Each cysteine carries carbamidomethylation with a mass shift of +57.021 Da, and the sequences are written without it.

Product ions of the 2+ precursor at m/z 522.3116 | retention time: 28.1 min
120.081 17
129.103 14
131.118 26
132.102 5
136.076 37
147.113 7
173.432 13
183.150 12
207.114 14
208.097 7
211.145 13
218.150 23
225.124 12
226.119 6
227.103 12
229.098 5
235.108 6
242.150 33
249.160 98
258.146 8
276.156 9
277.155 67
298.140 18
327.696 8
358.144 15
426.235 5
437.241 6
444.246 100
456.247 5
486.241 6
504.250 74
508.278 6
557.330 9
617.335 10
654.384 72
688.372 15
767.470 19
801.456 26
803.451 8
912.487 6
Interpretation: IYIPLPEAK [high, 99%]
Modified residues: none | Explained intensity: 62% | Stretches of unproven order: I1-Y2, P6-E7
Matched peaks:
- 147.11: y1
- 218.15: y2
- 444.25: y4
- 557.33: y5
- 654.38: y6
- 327.70: y6²⁺
- 767.47: y7
- 277.16: b2
- 129.10: y1-H2O
- 426.24: y4-H2O
- 249.16: a2
- 183.15: IP-CO internal
- 211.15: IP internal
- 227.10: PE internal
- 298.14: PEA internal
- 437.24: PLPE internal
- 508.28: PLPEA internal
- 136.08: immonium Y

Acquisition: Taxonomy: Arabidopsis thaliana. Experimental condition: strain: T87 cell line; material: cultured cells; genotype: stably expressing 3xFLAG-10xHis-NRPE1 and GFP; extract: anti-FLAG affinity purified Pol V complex; medium: JPL3 medium. The proteins were cleaved with trypsin. Fragment spectra were generated by HCD and measured on Q Exactive.